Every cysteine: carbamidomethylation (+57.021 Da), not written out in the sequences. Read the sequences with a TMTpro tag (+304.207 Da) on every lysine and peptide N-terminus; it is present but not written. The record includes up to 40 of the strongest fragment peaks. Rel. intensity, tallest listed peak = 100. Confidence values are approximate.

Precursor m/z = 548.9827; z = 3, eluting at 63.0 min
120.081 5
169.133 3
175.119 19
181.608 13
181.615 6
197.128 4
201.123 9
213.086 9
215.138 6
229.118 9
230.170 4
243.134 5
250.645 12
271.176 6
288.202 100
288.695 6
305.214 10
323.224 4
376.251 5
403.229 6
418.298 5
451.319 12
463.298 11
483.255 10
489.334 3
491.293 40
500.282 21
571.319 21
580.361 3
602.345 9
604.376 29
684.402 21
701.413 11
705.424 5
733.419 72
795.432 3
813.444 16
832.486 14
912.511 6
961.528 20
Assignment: WLEVEIAPDIR, 0.99
Chemical formula: C70[13C]7H122N16[15N]2O21
Precursor error: +3.4 ppm
Bonds covered: 10 of 10
Observed mass: 1643.926 Da
Peaks accounted for:
175.12,y1
288.20,y2
403.23,y3
500.28,y4
250.65,y4^2
571.32,y5
684.40,y6
813.44,y7
912.51,y8
491.29,b1
604.38,b2
733.42,b3
832.49,b4
961.53,b5
271.18,y2-NH3
483.26,y4-NH3
795.43,y7-H2O
463.30,a1
705.42,a3
201.12,internal EV-CO
213.09,internal PD
215.14,internal LE-CO
229.12,internal EV
243.13,internal LE
305.21,intact tag

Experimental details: Sample species: Homo sapiens. The sample: material: Merkel cell carcinoma cells. Enzyme used for proteolysis: trypsin. Instrument: Orbitrap Eclipse, HCD.